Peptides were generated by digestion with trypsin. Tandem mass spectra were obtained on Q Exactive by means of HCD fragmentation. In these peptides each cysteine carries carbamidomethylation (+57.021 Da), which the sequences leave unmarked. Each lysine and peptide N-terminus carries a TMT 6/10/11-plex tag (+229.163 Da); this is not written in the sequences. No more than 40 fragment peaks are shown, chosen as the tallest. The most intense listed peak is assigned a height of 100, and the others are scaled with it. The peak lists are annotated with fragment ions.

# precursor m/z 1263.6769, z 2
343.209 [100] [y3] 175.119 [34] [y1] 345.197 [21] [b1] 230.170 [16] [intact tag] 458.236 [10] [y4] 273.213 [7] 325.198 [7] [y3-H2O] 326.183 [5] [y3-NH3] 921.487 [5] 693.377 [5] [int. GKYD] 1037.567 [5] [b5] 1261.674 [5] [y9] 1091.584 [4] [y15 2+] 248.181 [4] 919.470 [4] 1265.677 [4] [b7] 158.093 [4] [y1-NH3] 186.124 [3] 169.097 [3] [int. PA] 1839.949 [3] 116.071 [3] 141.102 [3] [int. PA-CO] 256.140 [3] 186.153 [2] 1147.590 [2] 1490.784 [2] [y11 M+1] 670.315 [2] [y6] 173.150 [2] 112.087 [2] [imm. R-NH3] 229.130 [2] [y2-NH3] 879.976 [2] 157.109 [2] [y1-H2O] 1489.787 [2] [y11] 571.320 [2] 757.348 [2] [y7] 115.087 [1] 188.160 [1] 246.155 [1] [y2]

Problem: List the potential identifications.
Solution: N(deam)GKYDLDFKSPDDPAR (prob. 0.99)

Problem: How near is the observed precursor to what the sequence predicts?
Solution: theoretical_mz=1263.6758; error=+0.9 ppm.

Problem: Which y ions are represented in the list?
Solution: y1, y2, y3, y4, y6, y7, y9, y11 and y15.